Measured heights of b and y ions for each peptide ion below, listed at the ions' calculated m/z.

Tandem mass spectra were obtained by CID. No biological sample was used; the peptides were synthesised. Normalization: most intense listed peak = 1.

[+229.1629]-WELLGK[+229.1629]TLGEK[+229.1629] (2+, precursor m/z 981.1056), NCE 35
peak 376.276 0.36 "y1"
peak 388.739 0.01 "y5^2+"
peak 416.250 0.21 "b1"
peak 505.318 0.08 "y2"
peak 545.292 0.73 "b2"
peak 562.340 0.43 "y3"
peak 567.368 0.04 "y6^2+"
peak 593.373 0.05 "b6^2+"
peak 595.879 0.12 "y7^2+"
peak 643.897 0.07 "b7^2+"
peak 652.421 0.11 "y8^2+"
peak 658.376 0.60 "b3"
peak 675.424 0.28 "y4"
peak 700.439 0.09 "b8^2+"
peak 708.963 0.36 "y9^2+"
peak 728.950 0.10 "b9^2+"
peak 771.460 0.52 "b4"
peak 773.484 0.22 "y10^2+"
peak 776.472 0.51 "y5"
peak 793.471 0.34 "b10^2+"
peak 828.482 0.16 "b5"
peak 1133.729 0.19 "y6"
peak 1185.740 0.36 "b6"
peak 1190.751 1.00 "y7"
peak 1286.787 0.21 "b7"
peak 1303.835 0.41 "y8"
peak 1399.871 0.24 "b8"
peak 1416.919 0.33 "y9"
peak 1456.893 0.11 "b9"
peak 1545.962 0.19 "y10"
peak 1585.935 0.34 "b10"

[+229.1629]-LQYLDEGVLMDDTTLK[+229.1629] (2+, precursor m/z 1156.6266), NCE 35
peak 343.254 0.04 "b1"
peak 376.276 0.18 "y1"
peak 471.313 0.18 "b2"
peak 489.360 0.10 "y2"
peak 590.407 0.07 "y3"
peak 632.855 0.03 "y9^2+"
peak 634.376 0.21 "b3"
peak 691.455 0.47 "y4"
peak 747.460 0.22 "b4"
peak 806.482 0.41 "y5"
peak 862.487 1.00 "b5"
peak 921.509 0.19 "y6"
peak 985.503 0.01 "y15^2+"
peak 991.530 0.44 "b6"
peak 1048.551 0.35 "b7"
peak 1052.550 0.25 "y7"
peak 1147.620 0.06 "b8"
peak 1165.634 0.18 "y8"
peak 1260.704 0.28 "b9"
peak 1264.702 0.07 "y9"
peak 1321.724 0.32 "y10"
peak 1391.744 0.12 "b10"
peak 1450.766 0.43 "y11"
peak 1506.771 0.26 "b11"
peak 1565.793 0.21 "y12"
peak 1621.798 0.26 "b12"
peak 1678.877 0.10 "y13"
peak 1722.846 0.03 "b13"
peak 1823.893 0.03 "b14"
peak 1841.940 0.07 "y14"
peak 1936.978 0.06 "b15"
peak 1969.999 0.03 "y15"

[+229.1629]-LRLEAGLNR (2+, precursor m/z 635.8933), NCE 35
peak 230.137 0.08 "y4^2+"
peak 289.162 0.03 "y2"
peak 343.254 0.08 "b1"
peak 371.245 0.06 "b4^2+"
peak 402.246 0.02 "y3"
peak 435.274 0.04 "b6^2+"
peak 459.267 0.05 "y4"
peak 464.770 0.05 "y8^2+"
peak 491.816 0.04 "b7^2+"
peak 499.355 0.18 "b2"
peak 530.305 1.00 "y5"
peak 548.837 0.56 "b8^2+"
peak 612.439 0.15 "b3"
peak 659.347 0.07 "y6"
peak 741.482 0.75 "b4"
peak 772.431 0.29 "y7"
peak 812.519 0.02 "b5"
peak 869.541 0.05 "b6"
peak 928.532 0.03 "y8"
peak 982.625 0.13 "b7"
peak 1096.668 0.52 "b8"

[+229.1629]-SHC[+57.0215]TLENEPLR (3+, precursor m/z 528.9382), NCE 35
peak 175.119 0.27 "y1"
peak 227.634 0.08 "b2^2+"
peak 288.203 0.08 "y2"
peak 307.650 0.49 "b3^2+"
peak 317.202 0.11 "b1"
peak 358.173 0.97 "b4^2+"
peak 379.196 0.16 "y6^2+"
peak 385.256 0.62 "y3"
peak 414.715 0.46 "b5^2+"
peak 435.738 0.11 "y7^2+"
peak 454.261 0.89 "b2"
peak 479.237 1.00 "b6^2+"
peak 514.298 0.86 "y4"
peak 536.258 0.14 "b7^2+"
peak 566.277 0.43 "y9^2+"
peak 600.779 0.89 "b8^2+"
peak 614.292 0.16 "b3"
peak 628.341 0.95 "y5"
peak 634.806 0.11 "y10^2+"
peak 649.306 0.11 "b9^2+"
peak 705.848 0.43 "b10^2+"
peak 715.339 0.22 "b4"
peak 757.384 0.97 "y6"
peak 828.424 0.08 "b5"
peak 870.468 0.51 "y7"
peak 971.516 0.14 "y8"

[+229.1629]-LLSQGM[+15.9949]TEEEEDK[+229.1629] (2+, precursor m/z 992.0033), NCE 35
peak 343.254 0.28 "b1"
peak 376.276 1.00 "y1"
peak 456.338 0.37 "b2"
peak 491.303 0.25 "y2"
peak 543.370 0.22 "b3"
peak 620.345 0.24 "y3"
peak 628.282 0.01 "y8^2+"
peak 671.429 0.26 "b4"
peak 728.450 0.14 "b5"
peak 749.388 0.28 "y4"
peak 820.880 0.06 "y12^2+"
peak 875.486 0.16 "b6"
peak 878.430 0.27 "y5"
peak 976.534 0.12 "b7"
peak 1007.473 0.14 "y6"
peak 1105.576 0.13 "b8"
peak 1108.521 0.19 "y7"
peak 1234.619 0.13 "b9"
peak 1255.556 0.05 "y8"
peak 1312.578 0.21 "y9"
peak 1363.661 0.07 "b10"
peak 1440.636 0.06 "y10"
peak 1492.704 0.09 "b11"
peak 1527.668 0.15 "y11"
peak 1607.731 0.39 "b12"
peak 1640.752 0.11 "y12"

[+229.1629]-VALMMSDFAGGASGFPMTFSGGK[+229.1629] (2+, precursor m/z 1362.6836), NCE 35
peak 490.319 0.16 "y3"
peak 513.360 0.20 "b3"
peak 577.351 0.12 "y4"
peak 644.400 0.24 "b4"
peak 724.419 0.12 "y5"
peak 736.874 0.04 "y13^2+"
peak 765.385 0.04 "y14^2+"
peak 775.441 0.20 "b5"
peak 800.903 0.12 "y15^2+"
peak 825.467 0.12 "y6"
peak 862.473 0.12 "b6"
peak 874.437 0.04 "y16^2+"
peak 931.951 0.16 "y17^2+"
peak 956.507 0.08 "y7"
peak 975.467 0.12 "y18^2+"
peak 977.500 0.68 "b7"
peak 1040.987 0.08 "y19^2+"
peak 1053.560 1.00 "y8"
peak 1106.507 0.12 "y20^2+"
peak 1124.568 0.36 "b8"
peak 1163.049 0.08 "y21^2+"
peak 1195.605 0.44 "b9"
peak 1198.568 0.24 "y22^2+"
peak 1200.628 0.24 "y9"
peak 1252.627 0.36 "b10"
peak 1257.650 0.56 "y10"
peak 1309.648 0.56 "b11"
peak 1344.682 0.64 "y11"
peak 1380.685 0.20 "b12"
peak 1415.719 0.24 "y12"
peak 1467.717 0.20 "b13"
peak 1472.740 0.16 "y13"
peak 1524.739 0.16 "b14"
peak 1529.762 0.44 "y14"
peak 1600.799 0.28 "y15"
peak 1671.807 0.40 "b15"
peak 1747.868 0.20 "y16"
peak 1862.894 0.08 "y17"
peak 1949.927 0.08 "y18"

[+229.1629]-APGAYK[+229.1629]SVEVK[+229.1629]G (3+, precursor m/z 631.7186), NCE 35
peak 301.207 0.23 "b1"
peak 433.297 0.08 "y2"
peak 455.282 0.01 "b3"
peak 523.824 0.16 "b6^2+"
peak 526.319 0.03 "b4"
peak 532.366 0.18 "y3"
peak 567.340 0.07 "b7^2+"
peak 602.887 0.12 "y7^2+"
peak 616.874 0.10 "b8^2+"
peak 661.408 0.13 "y4"
peak 681.395 0.26 "b9^2+"
peak 684.419 0.06 "y8^2+"
peak 689.382 0.03 "b5"
peak 719.937 0.06 "y9^2+"
peak 730.929 0.07 "b10^2+"
peak 748.448 0.04 "y10^2+"
peak 760.477 0.05 "y5"
peak 796.974 1.00 "y11^2+"
peak 847.509 0.10 "y6"
peak 1204.767 0.01 "y7"
peak 1438.867 0.02 "y9"

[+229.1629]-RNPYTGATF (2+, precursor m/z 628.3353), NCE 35
peak 267.134 0.14 "y2"
peak 380.719 0.08 "b4^2+"
peak 386.271 0.10 "b1"
peak 395.193 0.01 "y4"
peak 431.243 0.12 "b5^2+"
peak 459.753 0.24 "b6^2+"
peak 495.272 0.66 "b7^2+"
peak 500.314 0.22 "b2"
peak 545.796 1.00 "b8^2+"
peak 597.367 0.23 "b3"
peak 659.304 0.01 "y6"
peak 756.356 0.18 "y7"
peak 760.430 0.09 "b4"
peak 861.478 0.05 "b5"
peak 870.399 0.02 "y8"
peak 918.500 0.06 "b6"
peak 989.537 0.24 "b7"
peak 1090.584 0.04 "b8"

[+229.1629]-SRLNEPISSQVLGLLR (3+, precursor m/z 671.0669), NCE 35
peak 201.147 0.04 "y3^2+"
peak 229.658 0.04 "y4^2+"
peak 288.203 0.08 "y2"
peak 335.734 0.02 "y6^2+"
peak 350.719 0.13 "b4^2+"
peak 401.287 0.60 "y3"
peak 415.240 0.67 "b5^2+"
peak 443.279 0.04 "y8^2+"
peak 458.309 0.27 "y4"
peak 463.766 0.19 "b6^2+"
peak 473.303 0.60 "b2"
peak 486.795 0.15 "y9^2+"
peak 520.309 0.35 "b7^2+"
peak 543.338 0.06 "y10^2+"
peak 563.825 0.21 "b8^2+"
peak 571.393 0.38 "y5"
peak 586.387 0.15 "b3"
peak 607.341 0.25 "b9^2+"
peak 656.385 0.81 "y12^2+"
peak 670.461 0.02 "y6"
peak 700.430 0.08 "b4"
peak 713.407 0.04 "y13^2+"
peak 720.904 0.23 "b11^2+"
peak 769.949 1.00 "y14^2+"
peak 777.446 0.25 "b12^2+"
peak 798.520 0.17 "y7"
peak 805.957 0.40 "b13^2+"
peak 829.473 0.10 "b5"
peak 847.999 0.02 "y15^2+"
peak 862.499 0.44 "b14^2+"
peak 885.552 0.15 "y8"
peak 919.041 0.38 "b15^2+"
peak 926.526 0.65 "b6"
peak 972.584 0.33 "y9"
peak 1039.610 0.08 "b7"
peak 1085.668 0.06 "y10"
peak 1182.720 0.46 "y11"
peak 1440.801 0.02 "b11"
peak 1538.890 0.04 "y14"
peak 1723.990 0.02 "b14"

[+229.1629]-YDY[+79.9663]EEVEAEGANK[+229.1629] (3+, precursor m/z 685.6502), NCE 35
peak 309.692 0.02 "y4^2+"
peak 374.214 0.07 "y5^2+"
peak 376.276 0.62 "y1"
peak 393.234 0.05 "b1"
peak 409.732 0.11 "y6^2+"
peak 474.253 0.12 "y7^2+"
peak 490.319 0.94 "y2"
peak 508.260 0.06 "b2"
peak 523.788 0.07 "y8^2+"
peak 561.356 0.33 "y3"
peak 588.309 0.09 "y9^2+"
peak 618.377 1.00 "y4"
peak 652.830 0.36 "y10^2+"
peak 747.420 0.92 "y5"
peak 751.290 0.07 "b3"
peak 774.345 0.15 "y11^2+"
peak 818.457 0.06 "y6"
peak 831.859 0.11 "y12^2+"
peak 880.333 0.05 "b4"
peak 947.500 0.05 "y7"
peak 1009.375 0.20 "b5"
peak 1108.444 0.38 "b6"
peak 1237.486 0.42 "b7"
peak 1308.523 0.07 "b8"
peak 1437.566 0.01 "b9"

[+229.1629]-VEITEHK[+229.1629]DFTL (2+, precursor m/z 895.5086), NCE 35
peak 329.239 0.06 "b1"
peak 426.755 0.02 "y5^2+"
peak 458.281 0.14 "b2"
peak 495.245 0.02 "y4"
peak 571.365 0.08 "b3"
peak 610.330 0.12 "y8^2+"
peak 648.390 0.12 "b7^2+"
peak 666.872 0.08 "y9^2+"
peak 672.413 0.05 "b4"
peak 705.903 1.00 "b8^2+"
peak 731.393 0.23 "y10^2+"
peak 779.438 0.26 "b9^2+"
peak 801.456 0.16 "b5"
peak 829.961 0.27 "b10^2+"
peak 852.503 0.17 "y5"
peak 938.514 0.05 "b6"
peak 989.562 0.16 "y6"
peak 1118.604 0.05 "y7"
peak 1219.652 0.10 "y8"
peak 1332.736 0.07 "y9"
peak 1461.779 0.07 "y10"

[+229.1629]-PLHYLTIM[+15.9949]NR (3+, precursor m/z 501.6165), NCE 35
peak 175.119 0.02 "y1"
peak 275.144 0.07 "y4^2+"
peak 289.162 0.70 "y2"
peak 325.668 0.01 "y5^2+"
peak 327.223 0.02 "b1"
peak 370.718 1.00 "b4^2+"
peak 382.210 0.02 "y6^2+"
peak 427.260 0.45 "b5^2+"
peak 436.197 0.13 "y3"
peak 440.307 0.35 "b2"
peak 463.742 0.06 "y7^2+"
peak 477.784 0.16 "b6^2+"
peak 532.271 0.03 "y8^2+"
peak 534.326 0.02 "b7^2+"
peak 549.281 0.22 "y4"
peak 577.366 0.70 "b3"
peak 588.813 0.01 "y9^2+"
peak 607.844 0.06 "b8^2+"
peak 650.329 0.79 "y5"
peak 664.865 0.03 "b9^2+"
peak 740.429 0.07 "b4"
peak 763.413 0.38 "y6"
peak 853.513 0.01 "b5"
peak 926.476 0.12 "y7"

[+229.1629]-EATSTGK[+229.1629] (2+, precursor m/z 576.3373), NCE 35
peak 311.192 0.01 "y4^2+"
peak 359.213 0.91 "b1"
peak 376.276 0.40 "y1"
peak 430.250 0.51 "b2"
peak 433.297 0.41 "y2"
peak 531.298 0.45 "b3"
peak 534.345 0.47 "y3"
peak 618.330 0.20 "b4"
peak 621.377 0.66 "y4"
peak 719.377 0.22 "b5"
peak 722.425 0.76 "y5"
peak 776.399 0.15 "b6"
peak 793.462 1.00 "y6"